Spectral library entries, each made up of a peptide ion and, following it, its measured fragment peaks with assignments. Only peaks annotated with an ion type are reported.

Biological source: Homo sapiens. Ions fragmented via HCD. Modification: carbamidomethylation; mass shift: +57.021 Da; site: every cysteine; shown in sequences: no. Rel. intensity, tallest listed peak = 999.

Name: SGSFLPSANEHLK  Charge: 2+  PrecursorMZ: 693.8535
110.071 96 H immonium
120.081 192 F immonium
129.102 238 y1-H2O
145.061 30 b2
147.113 67 y1
183.149 15 internal-LP-CO
207.113 29 internal-SF-CO
211.143 44 internal-LP
214.081 66 b3-H2O
232.092 107 b3
235.108 30 internal-SF
260.196 35 y2
351.166 100 a4
361.150 211 b4-H2O
379.162 112 b4
397.254 52 y3
448.233 126 y8^2
464.251 107 a5
474.232 54 b5-H2O
492.242 64 b5
504.774 55 y9^2
636.272 91 internal-PSANEH
684.839 67 prec-H2O^2
798.411 58 y7
877.452 52 y8-H2O
895.461 999 y8
1008.554 74 y9
Confidence: near certain, 99%